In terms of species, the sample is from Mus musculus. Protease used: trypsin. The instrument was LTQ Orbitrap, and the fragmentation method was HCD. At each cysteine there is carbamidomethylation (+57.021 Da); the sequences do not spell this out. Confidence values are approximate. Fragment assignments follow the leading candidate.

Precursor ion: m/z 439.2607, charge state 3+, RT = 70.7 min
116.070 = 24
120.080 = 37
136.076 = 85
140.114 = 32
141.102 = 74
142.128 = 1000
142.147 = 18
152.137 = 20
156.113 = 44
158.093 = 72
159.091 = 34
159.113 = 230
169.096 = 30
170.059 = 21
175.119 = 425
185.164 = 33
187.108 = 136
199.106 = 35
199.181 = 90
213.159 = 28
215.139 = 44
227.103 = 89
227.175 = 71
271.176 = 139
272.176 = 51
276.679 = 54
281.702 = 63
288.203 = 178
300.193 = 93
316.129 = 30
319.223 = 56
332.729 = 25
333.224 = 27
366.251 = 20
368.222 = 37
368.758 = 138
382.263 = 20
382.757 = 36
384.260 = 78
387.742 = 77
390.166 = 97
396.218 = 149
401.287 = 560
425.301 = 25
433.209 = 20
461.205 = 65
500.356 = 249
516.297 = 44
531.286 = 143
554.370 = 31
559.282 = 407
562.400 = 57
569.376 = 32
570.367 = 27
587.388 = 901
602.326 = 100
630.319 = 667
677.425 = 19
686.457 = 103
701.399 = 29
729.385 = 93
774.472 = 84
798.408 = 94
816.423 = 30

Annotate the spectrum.
175.119 y_1, 288.203 y_2, 401.287 y_3, 500.356 y_4, 587.388 y_5, 686.457 y_6, 396.218 b_3, 559.282 b_4, 630.319 b_5, 729.385 b_6, 816.423 b_7, 158.093 y_1-NH3, 271.176 y_2-NH3, 384.260 y_3-NH3, 569.376 y_5-H2O, 570.367 y_5-NH3, 516.297 y_9-H2O^2+, 798.408 b_7-H2O, 142.128 a_1, 368.222 a_3, 531.286 a_4, 602.326 a_5, 159.113 int VS-CO, 169.096 int VS-H2O, 185.164 int VL-CO, 187.108 int VS, 199.106 int PE-CO, 199.181 int LL-CO, 213.159 int VL, 227.103 int PE, 227.175 int LL, 300.193 int SVL, 390.166 int PEY, 461.205 int PEYA, 136.076 immonium Y

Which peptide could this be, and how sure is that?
{"(+32.06)-HPEYAVSVLLR": "90%"}

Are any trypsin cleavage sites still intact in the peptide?
None were missed.

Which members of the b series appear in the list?
b3, b4, b5, b6 and b7.

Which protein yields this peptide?
Albumin (ALB, P02769, Bos taurus), residues 361 to 371.